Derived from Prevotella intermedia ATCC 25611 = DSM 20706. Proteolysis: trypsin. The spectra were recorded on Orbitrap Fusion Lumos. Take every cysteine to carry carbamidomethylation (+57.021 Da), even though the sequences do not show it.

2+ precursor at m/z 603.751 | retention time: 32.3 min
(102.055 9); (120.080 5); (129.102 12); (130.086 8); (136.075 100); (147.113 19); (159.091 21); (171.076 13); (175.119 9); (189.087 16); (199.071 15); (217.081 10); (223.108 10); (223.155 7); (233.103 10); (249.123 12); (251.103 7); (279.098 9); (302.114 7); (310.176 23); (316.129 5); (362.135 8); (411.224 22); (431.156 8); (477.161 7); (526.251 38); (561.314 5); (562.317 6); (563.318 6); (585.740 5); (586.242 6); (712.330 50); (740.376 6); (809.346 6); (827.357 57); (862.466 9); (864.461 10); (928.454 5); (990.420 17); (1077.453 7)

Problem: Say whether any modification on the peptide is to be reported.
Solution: No reportable modification.

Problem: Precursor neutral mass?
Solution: The expression (m/z − 1.00728) × 2 evaluates to 1205.487 Da.

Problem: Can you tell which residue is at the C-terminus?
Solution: Lysine, i.e. K.

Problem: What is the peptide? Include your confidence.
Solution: ESYDWDTYK (confidence 99%)

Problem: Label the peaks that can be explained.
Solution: {"136.075": "imm Y", "827.357": "y6+", "712.330": "y5+", "526.251": "y4+", "310.176": "y2+", "411.224": "y3+", "159.091": "imm W", "147.113": "y1+", "990.420": "y7+", "189.087": "a2+", "199.071": "b2-H2O+", "129.102": "y1-H2O+", "223.108": "internal SY-CO", "217.081": "b2+", "102.055": "a1+", "279.098": "internal YD", "362.135": "b3-H2O+", "130.086": "y1-NH3+", "1077.453": "y8+", "302.114": "internal DW", "477.161": "b4-H2O+", "251.103": "internal SY", "809.346": "y6-H2O+"}

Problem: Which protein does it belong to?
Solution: DUF1566 domain-containing protein (CTM58_01680, A0A2M8TSL3), residues 88 to 96; number of other genes with the same peptide: 12.